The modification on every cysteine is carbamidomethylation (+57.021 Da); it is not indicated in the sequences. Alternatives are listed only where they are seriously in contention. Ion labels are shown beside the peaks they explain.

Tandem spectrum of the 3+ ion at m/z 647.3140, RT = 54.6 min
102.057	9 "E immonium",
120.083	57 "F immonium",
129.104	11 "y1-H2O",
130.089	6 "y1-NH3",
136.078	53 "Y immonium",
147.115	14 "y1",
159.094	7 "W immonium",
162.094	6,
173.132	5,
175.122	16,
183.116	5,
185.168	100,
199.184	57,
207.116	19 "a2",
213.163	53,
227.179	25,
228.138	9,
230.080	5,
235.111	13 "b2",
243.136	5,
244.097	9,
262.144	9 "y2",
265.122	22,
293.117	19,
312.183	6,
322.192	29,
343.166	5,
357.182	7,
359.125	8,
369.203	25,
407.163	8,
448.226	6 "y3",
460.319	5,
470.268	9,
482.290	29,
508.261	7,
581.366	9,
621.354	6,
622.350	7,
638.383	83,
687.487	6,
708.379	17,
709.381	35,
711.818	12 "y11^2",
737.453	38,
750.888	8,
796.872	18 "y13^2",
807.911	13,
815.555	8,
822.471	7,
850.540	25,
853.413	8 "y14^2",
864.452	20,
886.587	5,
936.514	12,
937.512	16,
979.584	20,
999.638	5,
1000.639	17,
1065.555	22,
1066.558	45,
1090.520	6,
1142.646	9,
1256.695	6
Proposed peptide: FSLGIGENHTWSYWDK (90%)
Modifications: none; Calculated monoisotopic mass: 1938.8901 Da; Intensity explained: 21%; Organism: Brochothrix thermosphacta; Order taken from the database: F1-S2, G4-I5, G6-Y13
Apparently also in the isolation window: LVLNDENYELVGVLGHR, 3+, precursor 647.36. Ions: 175.122 [y1], 213.163 [b2], 312.183 [y2], 369.203 [y3], 482.290 [y4], 638.383 [y6], 737.453 [y7], 850.540 [y8], 979.584 [y9], 1090.520 [b9], 1142.646 [y10], 1256.695 [y11]

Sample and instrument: Experimental condition: material: bacterial cells; medium: meat simulation medium; time: exponential growth phase. Digestion of the proteins employed trypsin. The peptide ions were fragmented by HCD; the mass spectrometer was Q Exactive HF-X.